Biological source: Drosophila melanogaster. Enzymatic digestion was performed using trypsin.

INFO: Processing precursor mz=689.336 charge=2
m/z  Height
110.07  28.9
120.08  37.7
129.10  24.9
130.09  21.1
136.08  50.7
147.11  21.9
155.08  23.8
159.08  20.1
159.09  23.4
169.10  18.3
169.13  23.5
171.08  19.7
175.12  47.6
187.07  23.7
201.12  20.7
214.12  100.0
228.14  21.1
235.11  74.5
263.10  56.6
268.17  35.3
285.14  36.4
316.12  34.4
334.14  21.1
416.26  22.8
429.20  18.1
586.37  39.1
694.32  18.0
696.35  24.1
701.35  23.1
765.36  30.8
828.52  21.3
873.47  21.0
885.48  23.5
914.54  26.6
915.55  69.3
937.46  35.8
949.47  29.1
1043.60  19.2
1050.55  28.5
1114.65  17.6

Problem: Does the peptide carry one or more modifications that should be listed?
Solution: Yes: oxidation on M9.

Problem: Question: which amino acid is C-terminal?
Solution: The residue is arginine (R).

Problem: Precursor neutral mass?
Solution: 1376.657 Da. Working: subtract the proton mass 1.00728 from the m/z, then multiply by 2.

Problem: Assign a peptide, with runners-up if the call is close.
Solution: DAELAIALM(ox)DGSR [99%]

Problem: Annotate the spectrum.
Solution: 159.08 = a2, 175.12 = y1, 187.07 = b2, 316.12 = b3, 429.20 = b4, 694.32 = y6, 765.36 = y7, 885.48 = y9-CH4SO, 949.47 = y9